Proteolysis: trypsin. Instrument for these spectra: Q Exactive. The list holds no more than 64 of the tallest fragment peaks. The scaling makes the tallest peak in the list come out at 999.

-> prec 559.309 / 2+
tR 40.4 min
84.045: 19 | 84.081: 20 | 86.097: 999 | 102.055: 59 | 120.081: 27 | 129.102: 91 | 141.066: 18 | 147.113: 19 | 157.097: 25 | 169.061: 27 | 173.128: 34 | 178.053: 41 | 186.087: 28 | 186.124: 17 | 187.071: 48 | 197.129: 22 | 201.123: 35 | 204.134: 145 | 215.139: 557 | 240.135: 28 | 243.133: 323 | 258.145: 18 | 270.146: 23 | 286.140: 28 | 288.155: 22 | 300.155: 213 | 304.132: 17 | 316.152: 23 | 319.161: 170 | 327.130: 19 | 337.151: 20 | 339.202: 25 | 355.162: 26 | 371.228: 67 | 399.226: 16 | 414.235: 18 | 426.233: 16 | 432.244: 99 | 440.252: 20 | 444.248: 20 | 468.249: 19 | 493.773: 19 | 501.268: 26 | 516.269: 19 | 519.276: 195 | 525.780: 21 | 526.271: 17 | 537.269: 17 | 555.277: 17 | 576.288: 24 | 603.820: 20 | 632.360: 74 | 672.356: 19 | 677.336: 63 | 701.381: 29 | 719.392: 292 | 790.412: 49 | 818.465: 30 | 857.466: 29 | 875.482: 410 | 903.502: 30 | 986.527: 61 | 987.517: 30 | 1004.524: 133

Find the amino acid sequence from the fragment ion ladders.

With a charge of 2+, the precursor at m/z 559.309 amounts to 1116.603 Da as a neutral molecule.

y series | from C-terminus | start H2O + H+ (19.018):
y1 147.113: +128.095 = K
y2 204.134: +57.021 = G
y3 319.161: +115.027 = D
y4 432.244: +113.083 = L/I
y5 519.276: +87.032 = S
y6 632.360: +113.084 = L/I
y7 719.392: +87.032 = S
y8 818.465: +99.073 = V
y9 875.482: +57.017 = G
y10 1004.524: +129.042 = E
MH+ exceeds the last y ion by 113.09, corresponding to L/I

Starting from a proton (1.007), the b series reads from the N-terminus:
b2 243.133: +242.126 = a gap consistent with E + L/I, or K + N
b3 300.155: +57.022 = G
b4 399.226: +99.071 = V

With a calculated mass of 1116.603 Da, IEGVSLSLDGK is the matched peptide. These steps cannot tell L from I.

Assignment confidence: 99%
Fragment assignments: 84.045 imm E-H2O; 84.081 imm K-NH3; 86.097 imm L/I; 102.055 imm E; 129.102 y1-H2O; 147.113 y1; 157.097 internal GV; 169.061 internal EG-H2O; 173.128 internal SL-CO; 186.124 y2-H2O; 187.071 internal EG; 201.123 internal SL; 204.134 y2; 215.139 a2; 243.133 b2; 270.146 internal SLS-H2O; 286.140 internal EGV; 288.155 internal SLS; 300.155 b3; 316.152 internal SLD; 319.161 y3; 371.228 a4; 399.226 b4; 414.235 y4-H2O; 432.244 y4; 468.249 b5-H2O; 501.268 y5-H2O; 519.276 y5; 632.360 y6; 701.381 y7-H2O; 719.392 y7; 818.465 y8; 857.466 y9-H2O; 875.482 y9; 1004.524 y10